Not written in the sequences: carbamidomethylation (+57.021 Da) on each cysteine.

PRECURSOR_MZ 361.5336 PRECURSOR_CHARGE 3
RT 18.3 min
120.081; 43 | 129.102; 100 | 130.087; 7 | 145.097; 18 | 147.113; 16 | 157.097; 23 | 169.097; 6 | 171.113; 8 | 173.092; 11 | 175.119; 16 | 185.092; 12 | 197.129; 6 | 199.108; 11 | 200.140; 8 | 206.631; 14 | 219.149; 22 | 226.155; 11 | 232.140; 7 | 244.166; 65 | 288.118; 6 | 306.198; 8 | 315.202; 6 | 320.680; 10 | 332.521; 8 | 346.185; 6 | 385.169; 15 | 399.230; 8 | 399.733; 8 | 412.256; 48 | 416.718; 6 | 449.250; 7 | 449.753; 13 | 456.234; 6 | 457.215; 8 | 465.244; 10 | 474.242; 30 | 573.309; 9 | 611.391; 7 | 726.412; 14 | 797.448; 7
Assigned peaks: 129.102 [y1-H2O], 130.087 [y1-NH3], 147.113 [y1], 157.097 [a2], 185.092 [b2], 206.631 [y4²⁺], 226.155 [y2-H2O], 244.166 [y2], 288.118 [int. TAD], 306.198 [y6²⁺], 315.202 [y3], 332.521 [y10³⁺], 385.169 [int. PTAD], 399.230 [y8²⁺], 399.733 [y8²⁺ M+1], 412.256 [y4], 449.753 [y9²⁺], 611.391 [y6], 726.412 [y7], 797.448 [y8]
Ranking: {"SPTADAKPAPK": "99%"}
Mods: none; Explained intensity: 62%; From protein: Ladinin-1 (LAD1, O00515); Protein's organism: Homo sapiens; Residues the ladder does not order: A6-K7

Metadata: The sample was obtained from Homo sapiens. The sample: material: cell line; strain: OVISE. The protease used was trypsin. Fragmentation was done with HCD.